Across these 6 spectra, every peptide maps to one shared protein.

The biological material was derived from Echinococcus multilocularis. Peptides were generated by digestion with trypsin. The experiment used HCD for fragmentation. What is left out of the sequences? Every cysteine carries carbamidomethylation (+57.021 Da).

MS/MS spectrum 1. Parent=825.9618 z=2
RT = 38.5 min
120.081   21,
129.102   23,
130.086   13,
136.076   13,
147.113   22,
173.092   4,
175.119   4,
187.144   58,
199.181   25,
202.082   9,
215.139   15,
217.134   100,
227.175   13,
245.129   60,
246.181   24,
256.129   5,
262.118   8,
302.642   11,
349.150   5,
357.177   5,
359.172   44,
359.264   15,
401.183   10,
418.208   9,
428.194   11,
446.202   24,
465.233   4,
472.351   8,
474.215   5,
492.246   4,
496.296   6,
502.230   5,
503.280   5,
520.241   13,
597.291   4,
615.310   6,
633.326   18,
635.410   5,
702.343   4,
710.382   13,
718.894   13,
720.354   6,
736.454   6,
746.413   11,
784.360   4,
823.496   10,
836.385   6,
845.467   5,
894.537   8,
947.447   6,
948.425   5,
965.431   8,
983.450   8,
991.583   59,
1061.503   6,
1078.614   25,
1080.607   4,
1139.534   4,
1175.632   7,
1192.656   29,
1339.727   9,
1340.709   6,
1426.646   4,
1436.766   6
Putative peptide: TLPFNSPASTYIIVK, 99%
Labelled peaks: y1 +K (147.113); y2 +V (246.181); y3 +I (359.264); y4 +I (472.351); y5 +Y (635.410); y6 +T (736.454); y7 +S (823.496); y8 +A (894.537); y9 +P (991.583); y9++ (496.296); y10 +S (1078.614); y11 +N (1192.656); y12 +F (1339.727); y13 +P (1436.766); y13++ (718.894); b2 +TL (215.139); y1-H2O (129.102); y1-NH3 (130.086); y11-NH3 (1175.632); y13-NH3++ (710.382); a2 (187.144); internal II-CO (199.181); internal NS (202.082); internal PF-CO (217.134); internal II (227.175); internal PF (245.129); internal SPA (256.129); internal FN (262.118); internal FNS (349.150); internal PAST (357.177); internal PFN (359.172); internal PFNS (446.202); internal STYI (465.233); internal PASTY (520.241); internal PASTYI (633.326); immonium F (120.081); immonium Y (136.076)

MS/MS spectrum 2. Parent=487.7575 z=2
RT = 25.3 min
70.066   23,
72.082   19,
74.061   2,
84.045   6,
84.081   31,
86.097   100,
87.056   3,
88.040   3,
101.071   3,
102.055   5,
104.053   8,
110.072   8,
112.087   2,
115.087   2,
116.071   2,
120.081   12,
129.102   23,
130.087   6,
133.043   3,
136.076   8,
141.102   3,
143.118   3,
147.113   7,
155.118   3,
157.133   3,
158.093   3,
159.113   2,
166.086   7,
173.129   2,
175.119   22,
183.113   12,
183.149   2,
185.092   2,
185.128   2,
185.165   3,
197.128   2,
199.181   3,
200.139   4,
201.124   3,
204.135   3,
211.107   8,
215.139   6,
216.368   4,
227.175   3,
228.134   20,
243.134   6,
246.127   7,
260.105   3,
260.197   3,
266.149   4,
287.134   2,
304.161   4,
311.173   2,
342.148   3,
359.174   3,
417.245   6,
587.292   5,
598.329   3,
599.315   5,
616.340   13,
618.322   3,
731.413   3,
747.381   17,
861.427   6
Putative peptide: LNMQALER, 99%
Labelled peaks: y1 +R (175.119); y2 +E (304.161); y3 +L (417.245); y5 +QA (616.340); y6 +M (747.381); y7 +N (861.427); b2 +LN (228.134); b3 +M (359.174); y1-NH3 (158.093); y2-NH3 (287.134); y5-H2O (598.329); y5-NH3 (599.315); b2-NH3 (211.107); b3-NH3 (342.148); a2 (200.139); internal AL-CO (157.133); internal AL (185.128); internal LE-CO (215.139); internal LE (243.134); internal MQ (260.105); immonium E-H2O (84.045); immonium L/I (86.097); immonium N (87.056); immonium Q (101.071); immonium E (102.055); immonium M (104.053); immonium R-NH3 (112.087)

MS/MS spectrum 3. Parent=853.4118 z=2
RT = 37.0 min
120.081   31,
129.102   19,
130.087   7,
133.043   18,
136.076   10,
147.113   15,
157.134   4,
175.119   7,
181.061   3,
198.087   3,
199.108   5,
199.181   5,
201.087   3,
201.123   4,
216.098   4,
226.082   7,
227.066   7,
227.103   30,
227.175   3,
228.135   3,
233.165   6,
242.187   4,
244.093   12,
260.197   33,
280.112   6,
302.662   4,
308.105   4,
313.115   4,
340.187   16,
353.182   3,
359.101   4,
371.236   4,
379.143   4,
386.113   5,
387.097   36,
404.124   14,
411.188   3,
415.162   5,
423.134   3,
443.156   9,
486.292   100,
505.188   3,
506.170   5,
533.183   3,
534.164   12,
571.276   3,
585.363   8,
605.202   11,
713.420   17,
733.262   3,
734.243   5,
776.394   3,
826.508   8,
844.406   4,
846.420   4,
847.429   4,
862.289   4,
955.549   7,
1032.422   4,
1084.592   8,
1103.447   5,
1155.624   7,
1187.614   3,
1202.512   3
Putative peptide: QDCFAEELGAVPEIK, 99%
Labelled peaks: y1 +K (147.113); y2 +I (260.197); y4 +PE (486.292); y5 +V (585.363); y7 +GA (713.420); y8 +L (826.508); y9 +E (955.549); y10 +E (1084.592); y11 +A (1155.624); b2 +QD (244.093); b3 +C (404.124); y1-H2O (129.102); y1-NH3 (130.087); y2-H2O (242.187); b2-H2O (226.082); b2-NH3 (227.066); b3-H2O (386.113); b3-NH3 (387.097); b4-H2O (533.183); b4-NH3 (534.164); b5-NH3 (605.202); b6-H2O (733.262); b6-NH3 (734.243); b10-H2O (1103.447); b11-H2O (1202.512); a2 (216.098); parent-H2O++ (844.406); internal PE-CO (199.108); internal AE (201.087); internal PE (227.103); internal GAV (228.135); internal CF-CO (280.112); internal CF (308.105); internal PEI (340.187); internal CFA (379.143); internal DCF (423.134); immonium F (120.081); immonium C(cam) (133.043)

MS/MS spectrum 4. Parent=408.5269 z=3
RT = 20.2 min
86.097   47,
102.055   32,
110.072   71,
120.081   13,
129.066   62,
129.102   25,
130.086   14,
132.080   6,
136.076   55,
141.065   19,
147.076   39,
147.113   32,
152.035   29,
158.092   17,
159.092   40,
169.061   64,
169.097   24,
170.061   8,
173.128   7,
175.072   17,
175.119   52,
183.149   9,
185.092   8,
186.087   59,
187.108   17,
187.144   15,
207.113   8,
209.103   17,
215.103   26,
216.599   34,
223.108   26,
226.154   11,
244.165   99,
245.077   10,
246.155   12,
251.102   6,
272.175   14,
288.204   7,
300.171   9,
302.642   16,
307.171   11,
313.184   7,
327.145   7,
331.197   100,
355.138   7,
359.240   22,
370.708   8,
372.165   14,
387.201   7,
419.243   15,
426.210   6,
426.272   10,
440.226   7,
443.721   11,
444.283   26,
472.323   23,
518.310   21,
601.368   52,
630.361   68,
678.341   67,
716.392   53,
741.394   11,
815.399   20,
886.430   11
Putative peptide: SSYAHCVMIR, 99%
Labelled peaks: y1 +R (175.119); y2 +I (288.204); y3 +M (419.243); y4 +V (518.310); y5 +C (678.341); y6 +H (815.399); y7 +A (886.430); y7++ (443.721); b2 +SS (175.072); y1-NH3 (158.092); a2 (147.076); internal YAH (372.165); immonium L/I (86.097); immonium H (110.072); immonium Y (136.076)

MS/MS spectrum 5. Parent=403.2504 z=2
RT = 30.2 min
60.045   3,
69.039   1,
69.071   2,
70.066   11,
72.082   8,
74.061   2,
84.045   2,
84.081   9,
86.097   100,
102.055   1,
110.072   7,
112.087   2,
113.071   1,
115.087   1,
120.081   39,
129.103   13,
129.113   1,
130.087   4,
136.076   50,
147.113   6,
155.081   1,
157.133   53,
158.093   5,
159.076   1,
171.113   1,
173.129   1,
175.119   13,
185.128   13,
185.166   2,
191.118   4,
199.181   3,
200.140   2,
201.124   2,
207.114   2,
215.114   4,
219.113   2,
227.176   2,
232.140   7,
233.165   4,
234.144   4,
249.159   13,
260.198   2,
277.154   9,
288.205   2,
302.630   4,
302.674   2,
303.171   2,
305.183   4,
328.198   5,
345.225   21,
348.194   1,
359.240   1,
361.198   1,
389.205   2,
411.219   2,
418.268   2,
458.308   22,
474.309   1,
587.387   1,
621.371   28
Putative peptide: ALYLLGR, 99%
Labelled peaks: y1 +R (175.119); y2 +G (232.140); y3 +L (345.225); y4 +L (458.308); y5 +Y (621.371); b2 +AL (185.128); b3 +Y (348.194); y1-NH3 (158.093); y2-NH3 (215.114); y3-NH3 (328.198); y5-NH3++ (302.674); a2 (157.133); internal LG (171.113); internal LL-CO (199.181); internal LL (227.176); internal LY-CO (249.159); internal LY (277.154); immonium L/I (86.097); immonium R-NH3 (112.087); immonium R (129.113); immonium Y (136.076)

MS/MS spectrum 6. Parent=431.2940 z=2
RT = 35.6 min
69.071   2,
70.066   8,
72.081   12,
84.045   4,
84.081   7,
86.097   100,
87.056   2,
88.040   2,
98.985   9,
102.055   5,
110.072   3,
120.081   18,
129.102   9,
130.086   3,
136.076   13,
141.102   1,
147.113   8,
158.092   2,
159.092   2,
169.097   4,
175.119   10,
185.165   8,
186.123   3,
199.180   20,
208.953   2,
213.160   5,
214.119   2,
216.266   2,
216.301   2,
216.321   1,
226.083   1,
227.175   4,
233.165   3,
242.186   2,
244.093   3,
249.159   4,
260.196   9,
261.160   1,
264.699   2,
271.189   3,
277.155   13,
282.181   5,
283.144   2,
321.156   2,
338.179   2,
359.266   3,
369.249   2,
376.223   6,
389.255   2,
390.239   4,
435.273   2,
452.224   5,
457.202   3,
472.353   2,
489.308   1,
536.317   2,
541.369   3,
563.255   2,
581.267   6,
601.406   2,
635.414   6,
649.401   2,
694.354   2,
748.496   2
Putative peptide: LLYLVIK, 99%
Labelled peaks: y1 +K (147.113); y2 +I (260.196); y3 +V (359.266); y4 +L (472.353); y5 +Y (635.414); y6 +L (748.496); b2 +LL (227.175); b3 +Y (390.239); y1-H2O (129.102); y1-NH3 (130.086); a2 (199.180); internal LV-CO (185.165); internal LV (213.160); internal LY-CO (249.159); internal LY (277.155); internal YLV (376.223); internal LYLV (489.308); immonium V (72.081); immonium K-NH3 (84.081); immonium L/I (86.097); immonium Y (136.076)
Looks chimeric with: LKLVFLENYR/3 at m/z 432.25, with y1 (175.119); b2 (242.186); y3 (452.224); y4 (581.267); b5 (601.406); y5 (694.354)

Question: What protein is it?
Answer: Coatomer subunit gamma (EmuJ_000129600, A0A087VZ69).

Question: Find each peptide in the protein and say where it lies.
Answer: LLYLVIK (87-93), SSYAHCVMIR (225-234), ALYLLGR (455-461), LNMQALER (554-561), QDCFAEELGAVPEIK (649-663), TLPFNSPASTYIIVK (736-750).

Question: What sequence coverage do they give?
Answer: They cover 7% of the protein, 62 of its 918 residues.